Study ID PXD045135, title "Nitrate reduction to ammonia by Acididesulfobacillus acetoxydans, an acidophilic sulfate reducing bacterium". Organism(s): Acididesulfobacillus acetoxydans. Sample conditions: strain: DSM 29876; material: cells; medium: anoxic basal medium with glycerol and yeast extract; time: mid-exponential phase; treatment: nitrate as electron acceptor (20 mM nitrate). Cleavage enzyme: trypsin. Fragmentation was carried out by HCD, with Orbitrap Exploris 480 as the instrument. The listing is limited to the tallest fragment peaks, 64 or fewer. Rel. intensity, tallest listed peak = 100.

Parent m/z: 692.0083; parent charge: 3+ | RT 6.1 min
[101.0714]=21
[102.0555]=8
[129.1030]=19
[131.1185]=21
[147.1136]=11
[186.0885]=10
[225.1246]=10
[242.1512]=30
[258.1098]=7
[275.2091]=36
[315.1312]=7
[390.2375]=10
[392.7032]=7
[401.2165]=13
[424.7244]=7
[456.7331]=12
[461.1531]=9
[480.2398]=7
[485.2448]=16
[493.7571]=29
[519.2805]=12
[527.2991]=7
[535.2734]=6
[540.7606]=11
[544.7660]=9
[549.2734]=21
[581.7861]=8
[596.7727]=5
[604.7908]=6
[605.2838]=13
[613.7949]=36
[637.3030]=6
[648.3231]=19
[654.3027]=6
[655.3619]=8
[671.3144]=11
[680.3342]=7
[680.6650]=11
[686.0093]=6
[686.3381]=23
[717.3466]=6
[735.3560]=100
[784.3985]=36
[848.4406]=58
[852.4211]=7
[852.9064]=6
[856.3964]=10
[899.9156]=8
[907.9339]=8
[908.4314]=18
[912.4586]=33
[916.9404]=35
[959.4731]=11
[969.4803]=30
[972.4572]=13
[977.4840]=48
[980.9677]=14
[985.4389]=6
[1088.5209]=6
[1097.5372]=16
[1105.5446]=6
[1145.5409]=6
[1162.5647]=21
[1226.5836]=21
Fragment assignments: 147.1136 is y1 | 275.2091 is y2 | 390.2375 is y3 | 519.2805 is y4 | 648.3231 is y5 | 735.3560 is y6 | 848.4406 is y7 | 424.7244 is y7^2+ | 977.4840 is y8 | 1105.5446 is y9 | 1162.5647 is y10 | 581.7861 is y10^2+ | 852.4211 is y14^2+ | 916.9404 is y15^2+ | 980.9677 is y16^2+ | 242.1512 is b2 | 527.2991 is b4 | 655.3619 is b5 | 784.3985 is b6 | 392.7032 is b6^2+ | 912.4586 is b7 | 456.7331 is b7^2+ | 969.4803 is b8 | 485.2448 is b8^2+ | 1097.5372 is b9 | 549.2734 is b9^2+ | 1226.5836 is b10 | 613.7949 is b10^2+ | 129.1030 is y1-18 | 717.3466 is y6-18 | 959.4731 is y8-18 | 480.2398 is y8-18^2+ | 1088.5209 is y9-17 | 544.7660 is y9-17^2+ | 1145.5409 is y10-17 | 637.3030 is y11-17^2+ | 907.9339 is y15-18^2+ | 908.4314 is y15-17^2+ | 972.4572 is y16-17^2+ | 225.1246 is b2-17 | 540.7606 is b9-17^2+ | 604.7908 is b10-18^2+ | 605.2838 is b10-17^2+ | 686.0093 is prec-18^3+ | 686.3381 is prec-17^3+ | 186.0885 is int(QG) | 258.1098 is int(QE) | 315.1312 is int(EQG) | 461.1531 is int(SEED) | 101.0714 is imm(Q) | 102.0555 is imm(E)
Call: LQERQEQGQEISEEDKK (confidence 99%)
PTMs: none
Precursor error: +2.7 ppm
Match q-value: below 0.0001
Source protein: Control of competence regulator ComK, YlbF/YmcA (DEACI_2602, A0A8S0WZF5)